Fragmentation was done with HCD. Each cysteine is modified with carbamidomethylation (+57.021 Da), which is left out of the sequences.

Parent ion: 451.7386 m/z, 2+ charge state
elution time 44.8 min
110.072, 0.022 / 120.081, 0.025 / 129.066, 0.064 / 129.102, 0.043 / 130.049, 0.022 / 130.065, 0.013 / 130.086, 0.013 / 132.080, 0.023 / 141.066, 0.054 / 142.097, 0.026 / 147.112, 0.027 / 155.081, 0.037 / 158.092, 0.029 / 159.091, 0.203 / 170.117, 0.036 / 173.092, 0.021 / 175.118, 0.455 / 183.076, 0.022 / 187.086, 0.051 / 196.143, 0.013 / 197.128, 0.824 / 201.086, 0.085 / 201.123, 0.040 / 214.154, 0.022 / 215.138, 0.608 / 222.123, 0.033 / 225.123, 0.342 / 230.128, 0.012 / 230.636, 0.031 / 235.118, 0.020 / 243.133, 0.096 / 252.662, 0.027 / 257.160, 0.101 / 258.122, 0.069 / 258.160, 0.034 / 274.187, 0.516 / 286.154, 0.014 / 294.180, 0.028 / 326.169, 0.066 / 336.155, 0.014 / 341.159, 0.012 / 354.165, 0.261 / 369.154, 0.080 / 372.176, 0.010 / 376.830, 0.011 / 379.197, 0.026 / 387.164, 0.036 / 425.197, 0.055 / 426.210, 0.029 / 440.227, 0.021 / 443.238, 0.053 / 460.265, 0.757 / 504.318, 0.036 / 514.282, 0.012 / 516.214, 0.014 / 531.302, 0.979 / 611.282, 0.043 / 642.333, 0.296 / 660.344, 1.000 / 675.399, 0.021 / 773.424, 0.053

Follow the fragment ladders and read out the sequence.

From precursor m/z 451.7386 and charge 2+, the neutral mass comes to 901.463 Da.

Start at 19.018 (water plus a proton) and follow the y series from the C-terminus:
y1 175.118: +156.100 = R
y2 274.187: +99.069 = V
y3 460.265: +186.078 = W
y4 531.302: +71.037 = A
y5 660.344: +129.042 = a mass that would fit E
y6 773.424: +113.080 = L/I
From the last y ion to the intact peptide (MH+): 129.05 = E

Stepping through the b ions from the N-terminus, beginning from a proton (1.007):
b2 243.133: +242.126 = possibly E + L/I, or K + N
b3 372.176: +129.043 = a mass that would fit E

Partial sequence: EL<gap 129.043>AWVR. L = Leu or Ile.

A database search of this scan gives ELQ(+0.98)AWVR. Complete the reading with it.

129.043 Da is Q(+0.98), whose residues add up to 129.043.
Calculated mass 901.466 Da; observed 901.463 Da.

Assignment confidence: 98%
Fragment annotation:
175.118 y1
274.187 y2
460.265 y3
531.302 y4
660.344 y5
773.424 y6
243.133 b2
372.176 b3
158.092 y1-NH3
257.160 y2-NH3
443.238 y3-NH3
225.123 b2-H2O
354.165 b3-H2O
611.282 b5-H2O
215.138 a2
173.092 int. Q(+0.98)A-CO
201.086 int. Q(+0.98)A
230.128 int. AW-CO
258.122 int. AW
258.160 int. WV-CO
286.154 int. WV
387.164 int. Q(+0.98)AW
159.091 imm W